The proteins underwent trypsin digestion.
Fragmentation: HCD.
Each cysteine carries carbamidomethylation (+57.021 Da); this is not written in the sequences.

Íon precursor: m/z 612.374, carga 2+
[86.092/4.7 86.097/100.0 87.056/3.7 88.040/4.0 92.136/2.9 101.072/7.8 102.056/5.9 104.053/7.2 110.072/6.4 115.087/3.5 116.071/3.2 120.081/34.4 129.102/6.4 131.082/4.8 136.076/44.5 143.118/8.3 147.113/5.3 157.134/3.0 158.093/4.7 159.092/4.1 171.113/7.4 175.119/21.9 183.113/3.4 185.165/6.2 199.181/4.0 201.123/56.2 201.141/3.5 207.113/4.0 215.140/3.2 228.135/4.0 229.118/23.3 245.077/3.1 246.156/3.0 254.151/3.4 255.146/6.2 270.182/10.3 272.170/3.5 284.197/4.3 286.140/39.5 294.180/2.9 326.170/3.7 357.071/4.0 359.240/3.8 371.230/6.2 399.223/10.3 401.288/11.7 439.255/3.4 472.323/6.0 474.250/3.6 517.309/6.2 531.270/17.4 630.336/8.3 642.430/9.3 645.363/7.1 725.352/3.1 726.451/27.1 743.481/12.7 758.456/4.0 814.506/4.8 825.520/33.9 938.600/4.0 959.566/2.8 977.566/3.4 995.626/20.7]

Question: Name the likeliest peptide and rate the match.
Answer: DIGLVLPDLLR
Confidence: high
Alternatives: none found

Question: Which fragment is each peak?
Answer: y1 +R (175.119) | y3 +LL (401.288) | y6 +LPD (726.451) | y7 +V (825.520) | y8 +L (938.600) | y9 +G (995.626) | b2 +DI (229.118) | b3 +G (286.140) | b4 +L (399.223) | y1-NH3 (158.093) | a1 (88.040) | a2 (201.123) | int. IG-CO (143.118) | int. IG (171.113) | int. IGL (284.197) | int. LPD (326.170) | int. LPDL (439.255) | imm. L/I (86.097)
Likely also present: VGLTNYAAAYATGLLLAR, charge 3, m/z 613.35; its peaks: y2 (246.156) | b3 (270.182) | y3 (359.240) | b4 (371.230) | y4 (472.323) | y6 (642.430) | y7 (743.481)